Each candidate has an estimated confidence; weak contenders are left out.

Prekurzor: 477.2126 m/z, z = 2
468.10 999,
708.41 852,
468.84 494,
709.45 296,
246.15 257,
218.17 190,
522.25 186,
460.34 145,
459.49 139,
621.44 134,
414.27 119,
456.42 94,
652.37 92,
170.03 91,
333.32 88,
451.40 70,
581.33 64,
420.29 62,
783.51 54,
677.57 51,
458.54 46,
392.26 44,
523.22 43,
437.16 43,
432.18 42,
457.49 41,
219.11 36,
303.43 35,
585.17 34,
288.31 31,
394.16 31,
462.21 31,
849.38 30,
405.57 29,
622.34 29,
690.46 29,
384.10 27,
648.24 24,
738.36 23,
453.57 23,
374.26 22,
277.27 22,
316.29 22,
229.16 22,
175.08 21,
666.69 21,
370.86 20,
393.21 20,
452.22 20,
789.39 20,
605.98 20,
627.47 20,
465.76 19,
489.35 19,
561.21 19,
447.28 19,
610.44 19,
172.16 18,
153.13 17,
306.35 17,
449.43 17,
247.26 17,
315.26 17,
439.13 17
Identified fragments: y1 175.08, a2 218.17, b2-NH3 229.16, b2 246.15, y2-H2O 288.31, b3-NH3 316.29, b3 333.32, b4-H2O 414.27, b4 432.18, prec-H2O++ 468.10, y4 522.25, y4 iso1 523.22, y5 621.44, y5 iso1 622.34, b6 648.24, y6-H2O 690.46, y6 708.41, y6 iso1 709.45
Best hit: NMSVESMR
Chance of being right: 99%
Lower-ranked matches: none found
PTMs: none
Chemical formula: C36H64N12O14S2
Theoretical neutral mass: 952.4106 Da
Precursor error: +0.0 ppm
Explained intensity: 60%
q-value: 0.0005
Precursor neutral mass: 952.411 Da

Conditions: Organisms in this study: Bathymodiolus thermophilus and Bathymodiolus azoricus. Sample details: material: gill tissue. Digestion: trypsin. Fragments were measured at unit resolution, so match them within 0.5 m/z.